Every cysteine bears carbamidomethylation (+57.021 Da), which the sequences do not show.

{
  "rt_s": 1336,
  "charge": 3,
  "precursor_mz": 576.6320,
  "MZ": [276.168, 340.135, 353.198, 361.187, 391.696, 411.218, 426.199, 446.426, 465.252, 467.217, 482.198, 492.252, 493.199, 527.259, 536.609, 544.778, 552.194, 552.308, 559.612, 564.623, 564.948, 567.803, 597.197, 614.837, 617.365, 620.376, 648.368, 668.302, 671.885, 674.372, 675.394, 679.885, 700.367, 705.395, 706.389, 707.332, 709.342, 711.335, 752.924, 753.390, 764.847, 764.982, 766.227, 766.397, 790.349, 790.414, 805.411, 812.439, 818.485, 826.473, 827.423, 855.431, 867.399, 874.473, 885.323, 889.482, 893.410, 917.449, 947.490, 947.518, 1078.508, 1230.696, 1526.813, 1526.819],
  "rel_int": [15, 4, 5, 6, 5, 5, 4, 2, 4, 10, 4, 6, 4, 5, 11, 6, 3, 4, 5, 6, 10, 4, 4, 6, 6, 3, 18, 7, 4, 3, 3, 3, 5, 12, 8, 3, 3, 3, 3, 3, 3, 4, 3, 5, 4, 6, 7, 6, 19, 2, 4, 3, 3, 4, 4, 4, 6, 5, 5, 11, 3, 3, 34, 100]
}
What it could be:
- SNPSNPAIELGPEFKK	0.99
Modifications: none | Precursor mass error: -8.6 ppm | Bond coverage: 8 of 15 | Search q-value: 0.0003
Ion assignments: 1526.82 y14 | 818.49 y7 | 648.37 y5 | 276.17 y4(2+) | 705.40 y6 | 947.52 y8 | 706.39 y13-H2O(2+) | 668.30 b7 | 893.41 b9-NH3 | 353.20 y6(2+) | 482.20 b5-H2O | 671.89 y12(2+) | 465.25 y8-H2O(2+)

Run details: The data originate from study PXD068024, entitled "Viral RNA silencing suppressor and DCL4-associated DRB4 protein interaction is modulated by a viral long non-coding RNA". The analysed material came from Nicotiana benthamiana. Digest: trypsin.